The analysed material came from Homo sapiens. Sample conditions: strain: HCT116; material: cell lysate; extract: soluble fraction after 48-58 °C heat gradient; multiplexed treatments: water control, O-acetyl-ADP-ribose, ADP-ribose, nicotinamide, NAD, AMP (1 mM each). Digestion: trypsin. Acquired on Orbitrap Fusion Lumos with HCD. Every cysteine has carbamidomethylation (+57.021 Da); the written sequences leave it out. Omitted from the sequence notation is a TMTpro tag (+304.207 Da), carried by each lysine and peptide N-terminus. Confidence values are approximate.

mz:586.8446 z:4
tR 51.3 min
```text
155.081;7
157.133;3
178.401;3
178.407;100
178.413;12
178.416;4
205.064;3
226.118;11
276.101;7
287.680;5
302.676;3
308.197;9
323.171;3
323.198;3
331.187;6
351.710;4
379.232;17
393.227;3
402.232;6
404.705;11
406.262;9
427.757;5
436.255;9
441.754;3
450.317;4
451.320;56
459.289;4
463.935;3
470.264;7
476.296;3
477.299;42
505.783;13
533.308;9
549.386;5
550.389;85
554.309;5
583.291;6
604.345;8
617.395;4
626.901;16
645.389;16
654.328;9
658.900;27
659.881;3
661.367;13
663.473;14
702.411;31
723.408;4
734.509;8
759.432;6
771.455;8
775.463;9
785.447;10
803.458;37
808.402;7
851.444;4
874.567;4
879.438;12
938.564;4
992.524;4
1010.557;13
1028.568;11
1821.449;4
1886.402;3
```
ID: TAPAGTPGAPPLAGM[+15.9949]AIVK (0.99)
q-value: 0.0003 | Protein: Transcription intermediary factor 1-beta (TRIM28, Q13263) | Residues: 536-554 | Precursor neutral mass: 2343.349 Da | Cleavage: one end was not made by the enzyme | Order not shown by the fragments: P3-A4, P7-A9, P10-A13, G14-M15
Fragment annotation: 155.08 = internal PG; 205.06 = internal GM[+15.9949]; 226.12 = internal PAG; 276.10 = internal AGM[+15.9949]; 308.20 = internal PPL; 323.17 = internal PGAP; 379.23 = internal APPL; 406.26 = b1; 436.26 = internal PPLAG; 451.32 = y1; 459.29 = b2-H2O; 477.30 = b2; 533.31 = internal PGAPPL; 550.39 = y2; 583.29 = internal PPLAGM[+15.9949]; 617.40 = a4; 626.90 = y10-CH4SO 2+; 645.39 = b4; 658.90 = y10 2+; 663.47 = y3; 702.41 = b5; 734.51 = y4; 771.46 = y13 2+; 775.46 = a6; 785.45 = b6-H2O; 803.46 = b6; 874.57 = y6-CH4SO; 938.56 = y6; 1010.56 = b9-H2O; 1028.57 = b9